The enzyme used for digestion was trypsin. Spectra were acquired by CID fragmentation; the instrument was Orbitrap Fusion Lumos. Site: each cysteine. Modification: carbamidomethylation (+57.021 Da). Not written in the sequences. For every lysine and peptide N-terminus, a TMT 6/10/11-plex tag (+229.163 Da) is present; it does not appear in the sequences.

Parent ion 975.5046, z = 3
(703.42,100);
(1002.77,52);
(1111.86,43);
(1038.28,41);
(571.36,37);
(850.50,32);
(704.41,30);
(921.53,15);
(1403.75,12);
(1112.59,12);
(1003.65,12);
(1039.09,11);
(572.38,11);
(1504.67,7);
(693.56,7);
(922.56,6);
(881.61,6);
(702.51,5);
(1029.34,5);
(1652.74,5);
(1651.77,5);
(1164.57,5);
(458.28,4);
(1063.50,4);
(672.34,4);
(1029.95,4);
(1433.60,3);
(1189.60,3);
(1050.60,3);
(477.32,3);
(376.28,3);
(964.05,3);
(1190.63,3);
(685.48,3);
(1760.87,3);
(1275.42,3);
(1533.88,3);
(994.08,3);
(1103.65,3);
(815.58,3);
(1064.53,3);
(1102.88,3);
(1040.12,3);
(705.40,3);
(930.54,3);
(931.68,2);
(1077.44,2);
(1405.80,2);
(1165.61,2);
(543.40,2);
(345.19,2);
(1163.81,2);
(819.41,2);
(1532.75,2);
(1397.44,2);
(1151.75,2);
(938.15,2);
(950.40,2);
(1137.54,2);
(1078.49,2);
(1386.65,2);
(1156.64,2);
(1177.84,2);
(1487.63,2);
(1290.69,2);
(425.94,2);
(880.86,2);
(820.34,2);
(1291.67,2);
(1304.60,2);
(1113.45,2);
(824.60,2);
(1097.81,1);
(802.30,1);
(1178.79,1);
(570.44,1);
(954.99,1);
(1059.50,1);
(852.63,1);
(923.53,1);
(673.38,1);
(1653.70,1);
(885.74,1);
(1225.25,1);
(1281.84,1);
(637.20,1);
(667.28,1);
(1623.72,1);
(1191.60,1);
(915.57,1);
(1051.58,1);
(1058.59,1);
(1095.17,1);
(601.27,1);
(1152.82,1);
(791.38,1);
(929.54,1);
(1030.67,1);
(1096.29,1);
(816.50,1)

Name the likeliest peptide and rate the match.
N[+0.9840]LIPFDQMTIEDLNEAFPETK
How sure: 0.98
Also possible: none in contention

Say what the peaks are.
345.19,b1
376.28,y1
458.28,b2
477.32,y2
571.36,b3
703.42,y4
850.50,y5
921.53,y6
930.54,b6
1050.60,y7
1058.59,b7
1164.57,y8
1189.60,b8
1290.69,b9
1403.75,b10
1532.75,b11
1760.87,b13